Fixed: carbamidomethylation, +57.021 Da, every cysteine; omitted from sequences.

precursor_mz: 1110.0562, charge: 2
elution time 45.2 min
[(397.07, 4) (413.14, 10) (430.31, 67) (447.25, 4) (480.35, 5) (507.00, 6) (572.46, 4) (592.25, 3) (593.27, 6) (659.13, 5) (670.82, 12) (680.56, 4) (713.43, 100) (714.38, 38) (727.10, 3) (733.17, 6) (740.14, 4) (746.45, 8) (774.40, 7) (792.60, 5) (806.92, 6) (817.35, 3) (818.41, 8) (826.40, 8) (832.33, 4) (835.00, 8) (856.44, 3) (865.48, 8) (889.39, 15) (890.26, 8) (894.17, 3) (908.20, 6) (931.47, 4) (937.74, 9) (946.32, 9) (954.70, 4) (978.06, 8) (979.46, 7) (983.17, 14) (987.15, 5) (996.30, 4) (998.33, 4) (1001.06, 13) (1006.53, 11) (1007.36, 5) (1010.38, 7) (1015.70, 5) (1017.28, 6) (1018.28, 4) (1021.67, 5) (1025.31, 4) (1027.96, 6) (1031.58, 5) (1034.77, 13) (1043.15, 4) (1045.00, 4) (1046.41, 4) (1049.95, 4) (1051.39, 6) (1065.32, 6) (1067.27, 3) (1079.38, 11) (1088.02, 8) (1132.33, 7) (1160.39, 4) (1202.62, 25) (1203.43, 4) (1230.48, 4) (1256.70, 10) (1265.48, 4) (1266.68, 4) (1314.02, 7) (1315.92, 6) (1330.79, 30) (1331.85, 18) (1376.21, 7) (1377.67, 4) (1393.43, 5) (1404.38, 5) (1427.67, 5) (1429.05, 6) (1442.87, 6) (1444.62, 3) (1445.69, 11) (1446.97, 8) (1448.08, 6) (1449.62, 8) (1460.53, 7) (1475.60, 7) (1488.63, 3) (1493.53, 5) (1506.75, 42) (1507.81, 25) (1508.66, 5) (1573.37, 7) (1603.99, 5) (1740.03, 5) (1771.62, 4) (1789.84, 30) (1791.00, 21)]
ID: AEEYGSHDKTFQIPADGVVR
Reliability: 0.99
Could also be: none
Formula: C97H147N27O33 | Neutral mass: 2218.098 Da
Peak labels:
y7 713.43
y4 430.31
b13 1506.75
y7 M+1 714.38
y12 1330.79
b16 1789.84
y11 1202.62
b13 M+1 1507.81
b16 M+1 1791.00
y12 M+1 1331.85
b8 889.39
y18-H2O^2+ 1001.06
y13 1445.69
y8 826.40
a7 746.45
b8 M+1 890.26
b7 774.40
y11 M+1 1203.43
y9 954.70
b11 1265.48
b13-H2O 1488.63

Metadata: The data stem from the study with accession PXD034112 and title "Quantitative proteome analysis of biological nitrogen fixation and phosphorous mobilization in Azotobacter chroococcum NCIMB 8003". Recorded for this sample: organism: Azotobacter chroococcum; strain: NCIMB 8003; material: cells. Protease for the digest: trypsin. Mass spectrometer Orbitrap Fusion, fragmentation CID. Fragment masses are of low resolution, good to about 0.5 m/z.